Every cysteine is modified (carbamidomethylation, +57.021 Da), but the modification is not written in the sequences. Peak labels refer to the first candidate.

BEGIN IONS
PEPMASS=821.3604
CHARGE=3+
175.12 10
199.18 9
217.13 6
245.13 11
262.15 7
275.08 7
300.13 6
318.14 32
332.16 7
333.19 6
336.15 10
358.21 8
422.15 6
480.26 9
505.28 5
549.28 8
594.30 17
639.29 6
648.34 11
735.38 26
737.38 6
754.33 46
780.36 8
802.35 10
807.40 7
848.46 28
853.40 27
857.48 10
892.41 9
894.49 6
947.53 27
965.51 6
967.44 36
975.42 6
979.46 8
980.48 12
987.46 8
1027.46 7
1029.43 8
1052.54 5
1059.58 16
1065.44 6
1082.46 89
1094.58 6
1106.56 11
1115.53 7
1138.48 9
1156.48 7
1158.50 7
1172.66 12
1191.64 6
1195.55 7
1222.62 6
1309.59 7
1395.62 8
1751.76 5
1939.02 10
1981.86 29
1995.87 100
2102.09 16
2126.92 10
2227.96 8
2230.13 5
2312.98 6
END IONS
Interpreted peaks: none made
First choice: unassigned

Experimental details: Sample origin: Homo sapiens. Recorded for this sample: material: kidney glomeruli (laser-microdissected, FFPE biopsy); clinical group: membranous nephropathy. The digesting enzyme was trypsin. Instrument used: Q Exactive.